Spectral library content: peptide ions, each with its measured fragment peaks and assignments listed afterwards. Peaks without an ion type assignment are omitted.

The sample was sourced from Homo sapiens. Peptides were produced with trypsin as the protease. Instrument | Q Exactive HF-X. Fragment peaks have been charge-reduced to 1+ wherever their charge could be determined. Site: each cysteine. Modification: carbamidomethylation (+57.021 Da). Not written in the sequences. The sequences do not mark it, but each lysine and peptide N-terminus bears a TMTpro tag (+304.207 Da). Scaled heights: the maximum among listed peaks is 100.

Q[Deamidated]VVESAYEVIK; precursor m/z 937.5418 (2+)
(136.076,16.0%) (immonium Y)
(293.113,6.7%) (internal YE)
(305.214,32.2%) (intact tag)
(406.262,13.3%) (a1)
(434.258,77.6%) (b1)
(451.181,3.6%) (internal ESAY)
(451.321,100.0%) (y1)
(505.330,12.7%) (a2)
(533.326,57.8%) (b2)
(564.405,49.4%) (y2)
(604.400,6.7%) (a3)
(632.395,44.3%) (b3)
(663.473,32.4%) (y3)
(733.441,4.6%) (a4)
(761.437,46.5%) (b4)
(774.503,4.5%) (y4-H2O)
(792.516,17.0%) (y4)
(830.461,9.8%) (b5-H2O)
(848.469,33.7%) (b5)
(901.496,21.6%) (b6-H2O)
(919.507,48.6%) (b6)
(955.580,20.6%) (y5)
(1026.614,12.7%) (y6)
(1054.574,5.9%) (a7)
(1082.570,35.7%) (b7)
(1113.646,16.2%) (y7)
(1183.622,5.5%) (a8)
(1211.614,70.4%) (b8)
(1242.694,8.8%) (y8)
(1282.678,3.4%) (a9)
(1310.681,35.2%) (b9)
(1341.763,7.7%) (y9)
(1423.769,8.1%) (b10)
(1874.080,57.5%) (precursor)
Reliability: 0.99